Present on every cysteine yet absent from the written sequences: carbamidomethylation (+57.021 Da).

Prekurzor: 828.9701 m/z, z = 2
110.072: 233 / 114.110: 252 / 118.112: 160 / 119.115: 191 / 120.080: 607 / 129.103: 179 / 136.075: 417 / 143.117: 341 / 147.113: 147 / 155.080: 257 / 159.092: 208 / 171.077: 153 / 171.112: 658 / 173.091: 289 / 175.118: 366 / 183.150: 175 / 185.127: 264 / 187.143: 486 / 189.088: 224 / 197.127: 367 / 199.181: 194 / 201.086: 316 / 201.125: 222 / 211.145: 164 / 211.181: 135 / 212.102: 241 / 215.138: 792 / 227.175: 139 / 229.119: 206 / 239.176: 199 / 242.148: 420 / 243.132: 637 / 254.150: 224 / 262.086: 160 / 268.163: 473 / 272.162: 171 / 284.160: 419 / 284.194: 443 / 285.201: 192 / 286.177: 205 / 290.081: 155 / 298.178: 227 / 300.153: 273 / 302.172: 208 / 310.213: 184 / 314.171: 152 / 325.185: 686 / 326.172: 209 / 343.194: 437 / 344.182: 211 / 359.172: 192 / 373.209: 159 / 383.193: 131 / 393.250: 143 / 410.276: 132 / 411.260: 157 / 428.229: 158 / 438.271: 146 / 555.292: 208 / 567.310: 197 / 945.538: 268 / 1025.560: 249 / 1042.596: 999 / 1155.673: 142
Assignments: 120.080 Imm-F, 171.077 b2-H2O, 175.118 y1, 189.088 b2, 284.160 b3-H2O, 302.172 b3, 314.171 int. LAE, 359.172 int. PNF, 373.209 b4, 555.292 int. PPNFV, 945.538 y8, 1025.560 y9-NH3, 1042.596 y9, 1155.673 y10
Best hit: TSLAELPPNFVTVLR, 99%
PTMs: none; Elemental formula: C76H125N19O22; Calculated mass: 1655.9247 Da; Error: +0.6 ppm; Matched intensity: 24%; Bond coverage: 7 of 14; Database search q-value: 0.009; Organism: Clonorchis sinensis; Measured neutral mass: 1655.926 Da

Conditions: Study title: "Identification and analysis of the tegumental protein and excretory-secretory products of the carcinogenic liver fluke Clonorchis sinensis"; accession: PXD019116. The study's record names Rattus norvegicus and Clonorchis sinensis. Recorded for this sample: time: adult stage. Proteolysis was carried out with trypsin. Instrument for these spectra: LTQ Orbitrap Elite.